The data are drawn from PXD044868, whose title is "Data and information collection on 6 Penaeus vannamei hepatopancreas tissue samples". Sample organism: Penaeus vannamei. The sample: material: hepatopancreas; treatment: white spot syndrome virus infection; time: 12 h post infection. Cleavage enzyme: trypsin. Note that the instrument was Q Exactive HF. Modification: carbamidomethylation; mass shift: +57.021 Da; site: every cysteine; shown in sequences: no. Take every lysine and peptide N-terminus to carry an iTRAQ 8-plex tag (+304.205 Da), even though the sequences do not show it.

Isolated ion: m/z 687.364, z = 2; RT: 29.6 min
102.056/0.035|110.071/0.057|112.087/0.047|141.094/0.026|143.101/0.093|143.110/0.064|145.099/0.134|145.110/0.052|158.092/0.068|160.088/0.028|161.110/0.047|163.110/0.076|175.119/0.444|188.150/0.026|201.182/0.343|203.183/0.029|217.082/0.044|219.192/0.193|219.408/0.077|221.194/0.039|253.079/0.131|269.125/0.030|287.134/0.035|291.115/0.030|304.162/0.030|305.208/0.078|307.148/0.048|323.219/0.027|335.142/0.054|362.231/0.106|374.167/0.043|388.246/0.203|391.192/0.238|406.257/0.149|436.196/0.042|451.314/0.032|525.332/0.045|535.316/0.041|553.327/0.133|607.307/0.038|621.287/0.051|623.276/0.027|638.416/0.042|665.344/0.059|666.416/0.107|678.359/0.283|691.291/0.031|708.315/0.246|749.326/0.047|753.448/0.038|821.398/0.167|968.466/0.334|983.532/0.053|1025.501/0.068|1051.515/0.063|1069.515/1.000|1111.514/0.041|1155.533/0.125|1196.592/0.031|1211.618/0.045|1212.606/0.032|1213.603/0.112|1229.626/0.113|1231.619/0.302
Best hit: TFISTESER
Estimated probability: 0.99
Alternative assignments: -
PTMs: only the fixed ones; Elemental formula: C52[13C]7H96N15[15N]O21; Calculated monoisotopic mass: 1372.7141 Da; Share of listed intensity explained: 39%; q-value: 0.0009; Protein match: Uncharacterized protein (C7M84_016195, A0A423SNP5); Residues: 33-41; Order not fixed by the main ion series: T5-E6
Peaks accounted for:
102.056/0.035 imm E|110.071/0.057 ?|112.087/0.047 imm R-NH3|141.094/0.026 ?|143.101/0.093 ?|143.110/0.064 ?|145.099/0.134 ?|145.110/0.052 ?|158.092/0.068 y1-NH3|160.088/0.028 ?|161.110/0.047 ?|163.110/0.076 ?|175.119/0.444 y1|188.150/0.026 ?|201.182/0.343 ?|203.183/0.029 ?|217.082/0.044 ?|219.192/0.193 ?|219.408/0.077 ?|221.194/0.039 ?|253.079/0.131 ?|269.125/0.030 ?|287.134/0.035 y2-NH3|291.115/0.030 ?|304.162/0.030 y2|305.208/0.078 ?|307.148/0.048 ?|323.219/0.027 ?|335.142/0.054 ?|362.231/0.106 ?|374.167/0.043 y3-NH3|388.246/0.203 ?|391.192/0.238 y3|406.257/0.149 b1|436.196/0.042 ?|451.314/0.032 ?|525.332/0.045 a2|535.316/0.041 b2-H2O|553.327/0.133 b2|607.307/0.038 ?|621.287/0.051 y5|623.276/0.027 ?|638.416/0.042 a3|665.344/0.059 ?|666.416/0.107 b3|678.359/0.283 prec-H2O^2+|691.291/0.031 y6-NH3|708.315/0.246 y6|749.326/0.047 ?|753.448/0.038 b4|821.398/0.167 y7|968.466/0.334 y8|983.532/0.053 b6|1025.501/0.068 ?|1051.515/0.063 ?|1069.515/1.000 ?|1111.514/0.041 ?|1155.533/0.125 ?|1196.592/0.031 ?|1211.618/0.045 ?|1212.606/0.032 ?|1213.603/0.112 ?|1229.626/0.113 ?|1231.619/0.302 ?